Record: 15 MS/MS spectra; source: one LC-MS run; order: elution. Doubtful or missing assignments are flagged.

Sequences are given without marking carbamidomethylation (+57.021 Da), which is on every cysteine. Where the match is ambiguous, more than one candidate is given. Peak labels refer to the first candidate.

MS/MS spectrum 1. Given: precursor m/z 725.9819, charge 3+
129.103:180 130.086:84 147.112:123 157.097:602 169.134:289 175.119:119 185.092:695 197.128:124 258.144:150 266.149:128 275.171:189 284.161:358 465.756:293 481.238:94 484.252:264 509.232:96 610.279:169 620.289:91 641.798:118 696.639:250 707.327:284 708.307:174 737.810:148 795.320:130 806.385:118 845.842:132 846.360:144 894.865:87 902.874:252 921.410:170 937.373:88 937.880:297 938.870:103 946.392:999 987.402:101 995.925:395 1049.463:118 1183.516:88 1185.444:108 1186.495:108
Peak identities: {"147.112": "y1", "275.171": "y2", "620.289": "y5", "707.327": "y6", "806.385": "y7", "921.410": "y8", "1049.463": "y9", "737.810": "y12^2", "795.320": "y13^2", "845.842": "y14^2", "902.874": "y15^2", "946.392": "y16^2", "995.925": "y17^2", "696.639": "y18^3", "185.092": "b2", "284.161": "b3", "129.103": "y1-H2O", "130.086": "y1-NH3", "258.144": "y2-NH3", "937.373": "y16-H2O^2", "937.880": "y16-NH3^2", "987.402": "y17-NH3^2", "266.149": "b3-H2O", "157.097": "a2", "169.134": "internal PV-CO", "197.128": "internal PV"}
Sequences that fit:
- SPVSNTDCQHQDVSSEEQK as its M+1 isotope, near certain
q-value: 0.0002

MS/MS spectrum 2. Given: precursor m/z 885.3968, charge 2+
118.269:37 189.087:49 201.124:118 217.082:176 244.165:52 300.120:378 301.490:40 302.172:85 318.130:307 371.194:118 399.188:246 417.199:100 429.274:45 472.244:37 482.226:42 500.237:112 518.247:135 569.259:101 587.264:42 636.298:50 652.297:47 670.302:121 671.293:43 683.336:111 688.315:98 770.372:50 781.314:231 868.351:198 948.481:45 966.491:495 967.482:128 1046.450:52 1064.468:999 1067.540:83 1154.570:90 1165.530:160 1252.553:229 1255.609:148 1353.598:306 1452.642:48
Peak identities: {"781.314": "y7", "868.351": "y8", "1064.468": "y10", "1252.553": "y12", "1353.598": "y13", "217.082": "b2", "318.130": "b3", "417.199": "b4", "518.247": "b5", "683.336": "y7-H3PO4", "770.372": "y8-H3PO4", "966.491": "y10-H3PO4", "1046.450": "y10-H2O", "1067.540": "y11-H3PO4", "1154.570": "y12-H3PO4", "1255.609": "y13-H3PO4", "300.120": "b3-H2O", "399.188": "b4-H2O", "500.237": "b5-H2O", "587.264": "b6-H2O", "688.315": "b7-H2O", "189.087": "a2", "201.124": "internal TV", "302.172": "internal TVT"}
Sequences that fit:
- SETVTSTPVSPEGSPS[+79.9663]K, toss-up
- SETVTSTPVSPEGS[+79.9663]PSK, toss-up

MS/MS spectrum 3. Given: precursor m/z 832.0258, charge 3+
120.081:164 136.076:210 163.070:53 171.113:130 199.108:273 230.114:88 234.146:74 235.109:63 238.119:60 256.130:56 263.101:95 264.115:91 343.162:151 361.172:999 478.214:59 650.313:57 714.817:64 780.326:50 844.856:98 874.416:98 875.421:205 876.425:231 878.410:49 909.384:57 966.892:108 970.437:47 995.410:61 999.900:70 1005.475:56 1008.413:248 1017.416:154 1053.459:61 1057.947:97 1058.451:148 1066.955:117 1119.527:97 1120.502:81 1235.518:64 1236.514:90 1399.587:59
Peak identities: {"163.070": "y2", "264.115": "y3", "361.172": "y4", "714.817": "b13^2", "780.326": "b14^2", "844.856": "b15^2", "909.384": "b16^2", "966.892": "b17^2", "1017.416": "b18^2", "1066.955": "b19^2", "343.162": "y4-H2O", "1008.413": "b18-H2O^2", "1057.947": "b19-H2O^2", "1058.451": "b19-NH3^2", "171.113": "internal PT-CO", "199.108": "internal PT", "238.119": "internal PTG-H2O", "256.130": "internal PTG"}
Sequences that fit:
- ERKPGSAEDAEEEMEEDTVPTGS as its M+1 isotope, very likely
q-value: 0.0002

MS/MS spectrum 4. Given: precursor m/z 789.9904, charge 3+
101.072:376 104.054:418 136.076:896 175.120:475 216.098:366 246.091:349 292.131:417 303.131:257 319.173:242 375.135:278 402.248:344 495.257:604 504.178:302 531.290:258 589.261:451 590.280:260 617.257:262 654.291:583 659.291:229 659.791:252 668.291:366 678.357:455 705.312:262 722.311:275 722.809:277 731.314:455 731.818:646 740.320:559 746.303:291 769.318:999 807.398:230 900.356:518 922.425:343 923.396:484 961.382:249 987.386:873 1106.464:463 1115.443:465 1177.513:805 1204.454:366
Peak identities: {"175.120": "y1", "319.173": "y3", "654.291": "y6", "769.318": "y7", "900.356": "y8", "987.386": "y9", "1115.443": "y10", "246.091": "b2", "375.135": "b3", "504.178": "b4", "617.257": "b5", "746.303": "b6", "961.382": "b8", "923.396": "y16-H2O^2", "1106.464": "b9-H2O", "589.261": "a5", "216.098": "internal SQ", "292.131": "internal QY", "101.072": "imm. Q", "104.054": "imm. M", "136.076": "imm. Y"}
Sequences that fit:
- MNEELESQYQQSMDSTM[+15.9949]SGR as its M+1 isotope, near certain
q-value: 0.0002

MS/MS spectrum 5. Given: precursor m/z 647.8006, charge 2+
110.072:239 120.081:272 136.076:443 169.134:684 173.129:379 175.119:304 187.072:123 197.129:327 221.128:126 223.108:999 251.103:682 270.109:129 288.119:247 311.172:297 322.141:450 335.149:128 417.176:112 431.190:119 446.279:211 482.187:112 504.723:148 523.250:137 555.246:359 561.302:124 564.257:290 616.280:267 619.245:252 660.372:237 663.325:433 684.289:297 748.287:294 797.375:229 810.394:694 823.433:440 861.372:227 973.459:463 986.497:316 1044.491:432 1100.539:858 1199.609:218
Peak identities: {"175.119": "y1", "335.149": "y2", "564.257": "y4", "663.325": "y5", "810.394": "y6", "973.459": "y7", "1044.491": "y8", "251.103": "b2", "322.141": "b3", "223.108": "a2", "120.081": "imm. F", "136.076": "imm. Y"}
Sequences that fit:
- SYAYFVQTCR, near certain
Error: +4.2 ppm | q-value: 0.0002

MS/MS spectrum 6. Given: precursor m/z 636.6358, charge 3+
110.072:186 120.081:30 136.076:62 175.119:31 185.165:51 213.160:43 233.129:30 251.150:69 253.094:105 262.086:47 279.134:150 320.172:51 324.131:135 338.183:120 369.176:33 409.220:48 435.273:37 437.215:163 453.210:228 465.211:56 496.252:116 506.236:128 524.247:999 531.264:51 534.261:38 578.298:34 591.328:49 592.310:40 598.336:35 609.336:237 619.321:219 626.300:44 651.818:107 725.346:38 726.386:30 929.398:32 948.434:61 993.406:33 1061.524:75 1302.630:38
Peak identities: {"598.336": "y6", "726.386": "y7", "1302.630": "y12", "651.818": "y12^2", "262.086": "b2", "110.072": "imm. H", "136.076": "imm. Y"}
Sequences that fit:
- NM[+15.9949]VIMPGYCVQGTVGHK as its M+1 isotope, long shot
- NMVIM[+15.9949]PGYCVQGTVGHK as its M+1 isotope, long shot

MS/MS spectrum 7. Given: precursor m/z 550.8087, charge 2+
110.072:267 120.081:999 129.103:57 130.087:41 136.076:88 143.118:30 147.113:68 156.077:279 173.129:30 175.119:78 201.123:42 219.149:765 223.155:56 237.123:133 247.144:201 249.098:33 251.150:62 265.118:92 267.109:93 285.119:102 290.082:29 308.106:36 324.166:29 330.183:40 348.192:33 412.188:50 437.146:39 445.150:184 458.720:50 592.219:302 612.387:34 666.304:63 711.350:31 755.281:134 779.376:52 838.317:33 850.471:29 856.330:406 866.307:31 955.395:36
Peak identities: nothing assigned
Sequences that fit: none found

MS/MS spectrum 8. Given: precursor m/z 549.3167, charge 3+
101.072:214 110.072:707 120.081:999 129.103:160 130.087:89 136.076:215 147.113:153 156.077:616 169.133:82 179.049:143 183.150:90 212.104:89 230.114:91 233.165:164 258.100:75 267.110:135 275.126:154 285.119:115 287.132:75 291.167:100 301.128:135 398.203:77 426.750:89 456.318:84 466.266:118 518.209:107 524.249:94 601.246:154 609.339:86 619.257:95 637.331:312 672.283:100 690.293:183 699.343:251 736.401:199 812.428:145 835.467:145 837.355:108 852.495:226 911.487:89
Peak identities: {"147.113": "y1", "456.318": "y4", "852.495": "y8", "426.750": "y8^2", "466.266": "b5", "129.103": "y1-H2O", "130.087": "y1-NH3", "835.467": "y8-NH3", "183.150": "a2", "101.072": "imm. Q"}
Sequences that fit:
- PLTPGLSQPNNAPVLK, likely

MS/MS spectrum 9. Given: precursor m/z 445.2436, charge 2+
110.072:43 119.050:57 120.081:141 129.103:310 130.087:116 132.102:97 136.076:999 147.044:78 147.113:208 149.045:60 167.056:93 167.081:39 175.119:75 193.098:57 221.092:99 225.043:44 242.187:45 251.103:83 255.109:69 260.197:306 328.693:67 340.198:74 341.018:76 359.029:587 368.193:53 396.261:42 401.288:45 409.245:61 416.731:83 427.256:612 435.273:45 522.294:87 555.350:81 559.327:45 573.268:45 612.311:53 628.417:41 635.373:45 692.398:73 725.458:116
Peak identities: {"147.113": "y1", "260.197": "y2", "522.294": "y4", "635.373": "y5", "692.398": "y6", "416.731": "y8^2", "255.109": "b4", "368.193": "b5", "129.103": "y1-H2O", "130.087": "y1-NH3", "242.187": "y2-H2O", "340.198": "a5", "120.081": "imm. F"}
Sequences that fit:
- GGT[-18.0106]GLFDLK, likely
- GGT[-18.0106]GIFDLK, long shot

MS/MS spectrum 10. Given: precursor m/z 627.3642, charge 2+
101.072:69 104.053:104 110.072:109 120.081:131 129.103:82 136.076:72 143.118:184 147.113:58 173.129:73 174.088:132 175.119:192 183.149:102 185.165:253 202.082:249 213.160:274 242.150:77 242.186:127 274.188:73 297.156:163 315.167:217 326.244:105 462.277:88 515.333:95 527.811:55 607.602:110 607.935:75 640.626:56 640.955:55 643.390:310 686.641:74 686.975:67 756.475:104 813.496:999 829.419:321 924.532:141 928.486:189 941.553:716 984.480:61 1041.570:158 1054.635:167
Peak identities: {"175.119": "y1", "829.419": "y7", "928.486": "y8", "1041.570": "y9", "213.160": "b2", "326.244": "b3", "185.165": "a2", "297.156": "internal SNL-H2O", "315.167": "internal SNL"}
Sequences that fit:
- VLLVSNLNPER, likely

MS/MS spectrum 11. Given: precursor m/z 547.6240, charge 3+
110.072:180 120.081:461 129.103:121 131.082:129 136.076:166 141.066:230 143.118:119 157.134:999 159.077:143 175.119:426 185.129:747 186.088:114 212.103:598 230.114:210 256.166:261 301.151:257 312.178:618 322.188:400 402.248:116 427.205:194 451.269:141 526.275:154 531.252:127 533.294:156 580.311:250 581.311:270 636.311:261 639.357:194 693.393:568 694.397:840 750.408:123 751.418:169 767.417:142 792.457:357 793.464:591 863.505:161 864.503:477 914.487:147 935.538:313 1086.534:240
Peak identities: {"175.119": "y1", "312.178": "y2", "427.205": "y3", "526.275": "y4", "639.357": "y5", "767.417": "y6", "914.487": "y7", "1086.534": "y9", "636.311": "y11^2", "185.129": "b2", "256.166": "b3", "157.134": "a2", "186.088": "internal GQ", "110.072": "imm. H", "120.081": "imm. F"}
Sequences that fit:
- ALALGQGDFQLVDHR as its M+1 isotope, near certain
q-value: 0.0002

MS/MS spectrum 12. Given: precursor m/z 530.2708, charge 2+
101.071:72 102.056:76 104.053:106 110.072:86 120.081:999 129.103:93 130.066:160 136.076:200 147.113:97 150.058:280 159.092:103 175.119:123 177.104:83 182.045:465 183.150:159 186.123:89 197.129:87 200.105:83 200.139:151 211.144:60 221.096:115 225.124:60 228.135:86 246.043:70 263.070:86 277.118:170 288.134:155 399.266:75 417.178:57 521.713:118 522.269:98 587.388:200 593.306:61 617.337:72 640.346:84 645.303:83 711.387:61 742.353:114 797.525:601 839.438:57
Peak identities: {"150.058": "y1", "221.096": "y2", "645.303": "y7", "742.353": "y8", "640.346": "b7", "711.387": "b8", "839.438": "b9", "200.105": "internal GAA", "522.269": "internal PPGAAQ", "101.071": "imm. Q", "104.053": "imm. M", "120.081": "imm. F"}
Sequences that fit:
- LGFPPGAAQAM, near certain
Error: +4.9 ppm | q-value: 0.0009

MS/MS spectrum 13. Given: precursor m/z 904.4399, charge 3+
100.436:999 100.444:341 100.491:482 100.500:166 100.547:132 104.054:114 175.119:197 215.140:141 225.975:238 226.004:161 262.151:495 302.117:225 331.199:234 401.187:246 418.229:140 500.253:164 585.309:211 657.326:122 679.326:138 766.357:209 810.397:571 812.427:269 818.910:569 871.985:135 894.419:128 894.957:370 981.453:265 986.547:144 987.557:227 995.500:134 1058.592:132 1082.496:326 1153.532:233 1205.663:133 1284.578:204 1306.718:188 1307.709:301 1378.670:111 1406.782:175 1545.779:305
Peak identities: {"331.199": "y3", "418.229": "y4", "679.326": "y7", "766.357": "y8", "894.419": "y9", "981.453": "y10", "1082.496": "y11", "1153.532": "y12", "1284.578": "y13", "215.140": "a2", "104.054": "imm. M"}
Sequences that fit:
- ELPMPTTNTGTAVLMATSQSSSSSPSK as its M+1 isotope, very likely
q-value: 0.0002

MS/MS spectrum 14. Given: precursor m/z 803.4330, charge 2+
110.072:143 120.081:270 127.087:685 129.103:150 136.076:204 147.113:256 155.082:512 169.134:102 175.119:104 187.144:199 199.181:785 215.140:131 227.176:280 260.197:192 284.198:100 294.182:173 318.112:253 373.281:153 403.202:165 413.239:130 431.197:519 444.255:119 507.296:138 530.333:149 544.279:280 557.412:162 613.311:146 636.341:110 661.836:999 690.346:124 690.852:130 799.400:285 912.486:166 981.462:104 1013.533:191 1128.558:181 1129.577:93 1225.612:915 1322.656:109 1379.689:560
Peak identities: {"147.113": "y1", "294.182": "y2", "507.296": "y5", "636.341": "y6", "799.400": "y7", "912.486": "y8", "1013.533": "y9", "1128.558": "y10", "1225.612": "y11", "613.311": "y11^2", "1322.656": "y12", "661.836": "y12^2", "1379.689": "y13", "690.346": "y13^2", "227.176": "b2", "284.198": "b3", "129.103": "y1-H2O", "199.181": "a2", "127.087": "internal GP-CO", "155.082": "internal GP", "187.144": "internal TL-CO", "215.140": "internal TL", "120.081": "imm. F", "136.076": "imm. Y", "690.852": "y13^2 isotope"}
Sequences that fit:
- IIGPPDTLYEGGVFK, near certain
Error: +4.0 ppm | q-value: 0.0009

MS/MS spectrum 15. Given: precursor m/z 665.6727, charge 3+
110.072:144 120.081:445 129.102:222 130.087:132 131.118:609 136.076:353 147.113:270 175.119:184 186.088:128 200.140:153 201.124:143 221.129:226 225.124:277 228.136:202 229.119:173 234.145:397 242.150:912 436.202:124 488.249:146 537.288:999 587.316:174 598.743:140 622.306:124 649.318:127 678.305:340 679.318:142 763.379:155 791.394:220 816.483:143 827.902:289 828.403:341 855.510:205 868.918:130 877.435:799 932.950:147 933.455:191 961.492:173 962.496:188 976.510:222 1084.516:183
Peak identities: nothing assigned
Sequences that fit: none found

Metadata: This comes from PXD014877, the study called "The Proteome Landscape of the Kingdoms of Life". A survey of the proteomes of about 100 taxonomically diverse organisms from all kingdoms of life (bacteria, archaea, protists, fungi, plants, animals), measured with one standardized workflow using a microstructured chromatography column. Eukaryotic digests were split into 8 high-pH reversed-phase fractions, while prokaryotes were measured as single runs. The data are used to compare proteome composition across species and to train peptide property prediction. Conditions of this sample: organism: Gallus gallus; fraction: high-pH fraction 7. Digest: trypsin. Fragmentation was carried out by HCD, with Q Exactive as the instrument.